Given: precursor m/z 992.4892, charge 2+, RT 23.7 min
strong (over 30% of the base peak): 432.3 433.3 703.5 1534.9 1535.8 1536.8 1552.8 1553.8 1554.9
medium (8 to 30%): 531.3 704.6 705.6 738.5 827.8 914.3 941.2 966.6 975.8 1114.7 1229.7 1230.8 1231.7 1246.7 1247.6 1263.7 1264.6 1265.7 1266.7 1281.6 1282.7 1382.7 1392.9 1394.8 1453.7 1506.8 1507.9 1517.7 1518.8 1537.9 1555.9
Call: SAATFNYDNPTVTAVPSTK [very strong, 99%]
Modifications: none
Chemical formula: C87H134N22O31
Monoisotopic mass: 1982.9585 Da
Precursor mass error: +2.7 ppm
Matched intensity: 75%
Bonds covered: 9 of 18
Neutral mass: 1982.964 Da
Order taken from the database: S1-T4, N9-V12, P16-K19
Fragment assignments:
432.3	y4
433.3	y4 M+1
531.3	y5
703.5	y7
704.6	y7 M+1
827.8	y15²⁺
1114.7	y11
1229.7	y12
1263.7	b12-H2O
1264.6	b12-NH3
1265.7	b12-NH3 M+1
1281.6	b12
1282.7	b12 M+1
1382.7	b13
1392.9	y13
1453.7	b14
1506.8	y14
1507.9	y14 M+1
1534.9	b15-H2O
1535.8	b15-NH3
1536.8	b15-NH3 M+1
1552.8	b15
1553.8	b15 M+1

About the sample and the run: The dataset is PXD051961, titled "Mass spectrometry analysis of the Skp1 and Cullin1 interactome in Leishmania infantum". The sample under study is from Leishmania infantum. Sample details: material: promastigote cells; genotype: 3xmyc-mCherry::SKP1 tagged; treatment: anti-myc pull-down, bait SKP1; extract: anti-myc immunoprecipitate, on-bead tryptic digest. Peptides were produced with trypsin as the protease. The mass spectrometer used was LTQ Orbitrap Velos, with CID as the fragmentation method. Fragment tolerance: 0.5 m/z.